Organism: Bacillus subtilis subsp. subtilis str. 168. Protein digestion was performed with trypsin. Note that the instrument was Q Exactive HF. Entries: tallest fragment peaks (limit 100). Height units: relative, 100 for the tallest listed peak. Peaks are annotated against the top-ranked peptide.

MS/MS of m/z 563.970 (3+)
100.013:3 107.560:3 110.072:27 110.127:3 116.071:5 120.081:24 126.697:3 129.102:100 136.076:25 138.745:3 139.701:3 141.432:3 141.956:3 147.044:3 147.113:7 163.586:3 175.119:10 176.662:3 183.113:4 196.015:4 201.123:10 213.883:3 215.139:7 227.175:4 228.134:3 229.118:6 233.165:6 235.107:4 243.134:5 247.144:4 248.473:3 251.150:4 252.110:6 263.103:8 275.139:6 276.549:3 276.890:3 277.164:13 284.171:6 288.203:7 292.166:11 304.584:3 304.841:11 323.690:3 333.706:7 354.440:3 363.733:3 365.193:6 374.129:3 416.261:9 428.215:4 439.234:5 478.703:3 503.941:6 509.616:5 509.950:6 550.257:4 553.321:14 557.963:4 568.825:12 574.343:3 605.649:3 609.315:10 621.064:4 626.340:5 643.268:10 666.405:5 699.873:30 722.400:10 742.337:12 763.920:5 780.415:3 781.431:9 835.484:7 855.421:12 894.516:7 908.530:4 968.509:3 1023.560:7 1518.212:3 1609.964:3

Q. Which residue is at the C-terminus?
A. Lysine, symbol K.

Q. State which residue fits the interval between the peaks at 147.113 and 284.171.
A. A difference of 137.058 is observed; it matches histidine (H), residue mass 137.059.

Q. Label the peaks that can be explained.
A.
- 110.07: imm H
- 120.08: imm F
- 129.10: y1-H2O
- 147.11: y1
- 252.11: b2
- 284.17: y2
- 365.19: b3
- 428.22: y7²⁺
- 557.96: parent-H2O³⁺
- 609.32: b5
- 643.27: y5
- 722.40: b6
- 742.34: y6
- 835.48: b7
- 855.42: y7
- 968.51: y8

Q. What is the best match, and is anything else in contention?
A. HNLPFLLLVDDEHK
ID confidence: 99%
Other contenders: n/a

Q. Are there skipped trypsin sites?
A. Missed sites: 0.

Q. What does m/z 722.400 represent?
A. m/z: 722.400 | Ion: b6 | Description: the first 6 residues (HNLPFL), charge 1+